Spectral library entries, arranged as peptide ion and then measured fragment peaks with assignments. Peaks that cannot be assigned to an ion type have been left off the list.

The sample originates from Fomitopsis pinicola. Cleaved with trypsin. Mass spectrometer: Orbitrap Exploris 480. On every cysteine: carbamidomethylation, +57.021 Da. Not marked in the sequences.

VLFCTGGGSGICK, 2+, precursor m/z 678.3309
Masse 120.081, Int. 74 "immonium F"
Masse 129.103, Int. 8 "y1-H2O"
Masse 130.086, Int. 5 "y1-NH3"
Masse 133.043, Int. 14 "immonium C(cam)"
Masse 147.113, Int. 14 "y1"
Masse 185.165, Int. 100 "a2"
Masse 213.160, Int. 97 "b2"
Masse 233.164, Int. 13 "LF-CO internal"
Masse 261.158, Int. 9 "LF internal"
Masse 262.085, Int. 5 "CT internal"
Masse 280.110, Int. 12 "FC-CO internal"
Masse 307.144, Int. 54 "y2"
Masse 308.106, Int. 21 "FC internal"
Masse 360.227, Int. 7 "b3"
Masse 409.696, Int. 12 "y9-H2O^2"
Masse 420.228, Int. 10 "y3"
Masse 477.246, Int. 20 "y4"
Masse 498.719, Int. 7 "y10^2"
Masse 564.274, Int. 13 "y5"
Masse 621.299, Int. 13 "b5"
Masse 660.317, Int. 12 "b6-H2O"
Masse 735.344, Int. 85 "b7"
Masse 818.376, Int. 10 "y9-H2O"
Masse 836.394, Int. 96 "y9"
Masse 979.404, Int. 12 "y10-NH3"
Masse 996.422, Int. 65 "y10"
Masse 1143.489, Int. 48 "y11"
Confidence: 90%